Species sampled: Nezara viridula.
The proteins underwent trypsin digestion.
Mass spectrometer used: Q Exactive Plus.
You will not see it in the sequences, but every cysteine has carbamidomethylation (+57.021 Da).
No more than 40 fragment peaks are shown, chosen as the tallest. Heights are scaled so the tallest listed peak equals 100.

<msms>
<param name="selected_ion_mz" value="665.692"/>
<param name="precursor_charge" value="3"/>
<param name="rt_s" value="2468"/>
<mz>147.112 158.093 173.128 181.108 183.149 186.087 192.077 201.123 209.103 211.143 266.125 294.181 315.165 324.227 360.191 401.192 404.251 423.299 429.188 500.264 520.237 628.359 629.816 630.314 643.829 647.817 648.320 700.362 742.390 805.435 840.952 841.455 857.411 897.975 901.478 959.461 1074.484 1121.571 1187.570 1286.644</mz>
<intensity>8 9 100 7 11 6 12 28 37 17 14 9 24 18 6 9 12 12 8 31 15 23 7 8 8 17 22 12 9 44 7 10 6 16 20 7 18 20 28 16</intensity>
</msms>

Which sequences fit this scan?
SINAPLLVIDESDKPPMR
Posterior probability: 0.99

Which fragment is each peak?
173.128 a2; 805.435 y14^2; 500.264 y4; 1187.570 y10; 201.123 b2; 315.165 b3; 628.359 y5; 324.227 internal PLL; 1074.484 y9; 211.143 internal PL; 897.975 y16^2; 1286.644 y11; 700.362 y12^2; 423.299 internal PLLV; 183.149 internal PL-CO; 841.455 y15^2 13C; 158.093 y1-NH3; 643.829 y11^2; 959.461 y8; 840.952 y15^2; 186.087 internal NA

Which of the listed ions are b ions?
b2 and b3.

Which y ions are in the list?
y4, y5, y8, y9, y10, y11, y12, y14, y15 and y16.

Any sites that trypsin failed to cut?
No missed cleavages.

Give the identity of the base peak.
The peak at m/z 173.128 belongs to a2, i.e. the first 2 residues (SI), charge 1+, minus CO.